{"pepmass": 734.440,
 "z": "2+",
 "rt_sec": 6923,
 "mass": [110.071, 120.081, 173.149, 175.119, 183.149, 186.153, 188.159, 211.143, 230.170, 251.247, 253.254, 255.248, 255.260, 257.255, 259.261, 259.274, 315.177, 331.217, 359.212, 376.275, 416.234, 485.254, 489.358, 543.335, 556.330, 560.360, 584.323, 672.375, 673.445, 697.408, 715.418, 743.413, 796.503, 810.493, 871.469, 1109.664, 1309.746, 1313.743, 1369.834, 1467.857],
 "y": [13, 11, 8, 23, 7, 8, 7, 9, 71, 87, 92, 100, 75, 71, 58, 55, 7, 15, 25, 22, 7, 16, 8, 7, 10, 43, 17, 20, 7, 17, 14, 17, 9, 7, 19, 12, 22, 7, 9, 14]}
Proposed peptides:
1. (+229.16)-ELAEAQPLLVR 90%
PTMs: a TMT 6/10/11-plex tag on the N-terminus
Chemical formula: C63[13C]4H115N16[15N]O19
Theoretical neutral mass: 1466.8660 Da
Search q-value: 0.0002
Protein match: Tetratricopeptide repeat protein 19, mitochondrial (MGAL_10B002053, A0A8B6FG91)
Organism: Mytilus galloprovincialis
What each peak is: 230.170 is cleaved tag, 359.212 is b(1), 175.119 is y(1), 672.375 is b(4), 871.469 is b(6), 743.413 is b(5), 331.217 is a(1), 715.418 is a(5), 1109.664 is y(10), 796.503 is y(7), 543.335 is b(3)

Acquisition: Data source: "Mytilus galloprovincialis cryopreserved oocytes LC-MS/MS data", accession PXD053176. Sample from Mytilus galloprovincialis. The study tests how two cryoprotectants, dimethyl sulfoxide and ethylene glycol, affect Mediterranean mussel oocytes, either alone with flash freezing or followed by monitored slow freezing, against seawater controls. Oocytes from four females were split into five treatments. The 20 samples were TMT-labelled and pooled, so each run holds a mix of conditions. Conditions of this sample: material: oocytes; multiplexed conditions: seawater control, DMSO 1.5 M, ethylene glycol 1.5 M, each cryoprotectant with flash freezing or monitored slow freezing; fraction: 3. The protein sample was treated with trypsin for digestion. Which instrument? LTQ Orbitrap Elite.